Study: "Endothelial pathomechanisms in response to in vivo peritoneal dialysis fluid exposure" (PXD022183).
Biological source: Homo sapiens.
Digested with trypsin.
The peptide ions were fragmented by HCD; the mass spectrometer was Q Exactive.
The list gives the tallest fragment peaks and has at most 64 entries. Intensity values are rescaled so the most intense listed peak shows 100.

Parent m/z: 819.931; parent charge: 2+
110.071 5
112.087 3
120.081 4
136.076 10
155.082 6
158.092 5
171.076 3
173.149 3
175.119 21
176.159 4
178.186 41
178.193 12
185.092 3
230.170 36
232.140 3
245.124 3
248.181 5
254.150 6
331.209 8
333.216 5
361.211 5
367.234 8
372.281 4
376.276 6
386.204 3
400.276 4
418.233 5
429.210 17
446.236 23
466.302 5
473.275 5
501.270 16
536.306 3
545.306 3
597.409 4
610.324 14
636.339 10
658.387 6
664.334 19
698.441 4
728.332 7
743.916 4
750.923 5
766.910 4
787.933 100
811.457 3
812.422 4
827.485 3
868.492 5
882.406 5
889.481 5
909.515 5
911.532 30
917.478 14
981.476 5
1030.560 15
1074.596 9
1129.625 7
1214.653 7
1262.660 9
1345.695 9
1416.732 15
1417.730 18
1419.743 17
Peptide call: (tmt)-MGM(ox)YPGVLVPSSR (confidence 95%)
PTMs: a TMT 6/10/11-plex tag on the N-terminus and oxidation on M3
Monoisotopic mass: 1637.8472 Da
Explained intensity: 60%
Backbone bonds with an ion: 9 of 12
Taxon: Homo sapiens
What each peak is: 112.087 imm(R-NH3) | 136.076 imm(Y) | 158.092 y1-NH3 | 175.119 y1 | 230.170 whole tag | 245.124 y2-NH3 | 254.150 int PGV | 333.216 a1 | 361.211 b1 | 367.234 int PGVL | 418.233 b2 | 429.210 y4-NH3 | 446.236 y4 | 466.302 int PGVLV | 501.270 b3-CH4SO | 545.306 y5 | 658.387 y6 | 664.334 b4-CH4SO | 728.332 b4 | 787.933 parent-CH4SO++ | 882.406 b6 | 911.532 y9 | 917.478 b7-CH4SO | 981.476 b7 | 1030.560 b8-CH4SO | 1074.596 y10 | 1129.625 b9-CH4SO | 1214.653 y12-CH4SO